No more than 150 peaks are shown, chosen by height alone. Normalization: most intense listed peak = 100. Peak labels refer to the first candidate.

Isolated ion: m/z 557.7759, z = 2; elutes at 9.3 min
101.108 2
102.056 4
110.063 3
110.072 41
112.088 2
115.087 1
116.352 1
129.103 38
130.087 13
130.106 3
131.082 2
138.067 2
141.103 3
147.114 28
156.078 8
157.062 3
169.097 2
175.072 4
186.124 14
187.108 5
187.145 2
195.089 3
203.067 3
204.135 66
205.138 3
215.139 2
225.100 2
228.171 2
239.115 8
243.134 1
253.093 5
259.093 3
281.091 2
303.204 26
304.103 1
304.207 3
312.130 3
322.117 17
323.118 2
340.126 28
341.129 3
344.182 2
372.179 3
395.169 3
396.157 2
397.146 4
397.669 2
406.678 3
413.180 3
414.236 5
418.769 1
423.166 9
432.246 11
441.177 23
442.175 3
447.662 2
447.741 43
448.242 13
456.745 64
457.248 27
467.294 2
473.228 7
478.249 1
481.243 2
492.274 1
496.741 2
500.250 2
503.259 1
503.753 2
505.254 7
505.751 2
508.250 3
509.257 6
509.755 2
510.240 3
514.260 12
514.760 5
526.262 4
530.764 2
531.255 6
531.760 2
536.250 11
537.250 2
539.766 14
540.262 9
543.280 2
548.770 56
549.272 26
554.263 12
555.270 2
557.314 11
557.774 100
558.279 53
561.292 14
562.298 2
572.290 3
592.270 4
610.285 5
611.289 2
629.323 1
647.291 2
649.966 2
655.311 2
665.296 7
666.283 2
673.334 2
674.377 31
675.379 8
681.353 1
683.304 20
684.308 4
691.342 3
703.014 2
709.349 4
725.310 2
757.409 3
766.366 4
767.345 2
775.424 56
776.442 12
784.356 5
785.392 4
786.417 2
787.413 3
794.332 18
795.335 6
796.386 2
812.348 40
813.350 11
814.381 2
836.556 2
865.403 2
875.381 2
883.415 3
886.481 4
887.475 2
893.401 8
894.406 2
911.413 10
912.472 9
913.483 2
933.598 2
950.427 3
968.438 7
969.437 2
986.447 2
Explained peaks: 101.108: imm. K; 102.056: imm. E; 110.072: imm. H; 129.103: y1-H2O; 130.087: y1-NH3; 130.106: y1-H2O isotope; 147.114: y1; 175.072: a2; 186.124: y2-H2O; 187.108: y2-NH3; 187.145: TL-CO internal; 203.067: b2; 204.135: y2; 205.138: y2 isotope; 215.139: TL internal; 225.100: DH-CO internal; 239.115: HT internal; 243.134: LE internal; 253.093: DH internal; 259.093: EE internal; 303.204: y3; 304.207: y3 isotope; 312.130: a3; 322.117: b3-H2O; 323.118: b3-H2O isotope; 340.126: b3; 341.129: b3 isotope; 344.182: TLE internal; 372.179: LEE internal; 397.669: b7-H2O(2+); 406.678: b7(2+); 413.180: a4; 414.236: y4-H2O; 423.166: b4-H2O; 432.246: y4; 441.177: b4; 447.741: y8-H2O(2+); 448.242: y8-H2O(2+) isotope; 456.745: y8(2+); 457.248: y8(2+) isotope; 473.228: TLEE internal; 481.243: HTLE internal; 505.254: y9-H2O(2+); 505.751: y9-H2O(2+) isotope; 514.260: y9(2+); 514.760: y9(2+) isotope; 526.262: a5; 536.250: b5-H2O; 537.250: b5-H2O isotope; 543.280: y5-H2O; 548.770: prec-H2O(2+); 549.272: prec-H2O(2+) isotope; 554.263: b5; 555.270: b5 isotope; 557.774: prec(2+); 558.279: prec(2+) isotope; 561.292: y5; 562.298: y5 isotope; 655.311: a6; 665.296: b6-H2O; 674.377: y6; 675.379: y6 isotope; 683.304: b6; 684.308: b6 isotope; 757.409: y7-H2O; 775.424: y7; 784.356: a7; 794.332: b7-H2O; 795.335: b7-H2O isotope; 812.348: b7; 813.350: b7 isotope; 883.415: a8; 893.401: b8-H2O; 894.406: b8-H2O isotope; 911.413: b8; 950.427: b9-H2O; 968.438: b9; 969.437: b9 isotope
Possible peptides:
1. SDHTLEEVGK (0.99)
Formula: C46H75N13O19
Precursor error: +6.3 ppm
Explained intensity: 84%
Bond coverage: 9 of 9
Precursor neutral mass: 1113.537 Da

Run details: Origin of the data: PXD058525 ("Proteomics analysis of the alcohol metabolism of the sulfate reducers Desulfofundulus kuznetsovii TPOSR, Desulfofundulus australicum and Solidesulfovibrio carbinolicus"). The sample: material: cells; genotype: wild type; treatment: electron donor: ethanol; dose: 20 mM; medium: sulfate basal medium with cobalt and vitamin B12; time: mid-exponential phase. enzyme=trypsin. MS/MS on Orbitrap Exploris 480, fragmentation by HCD.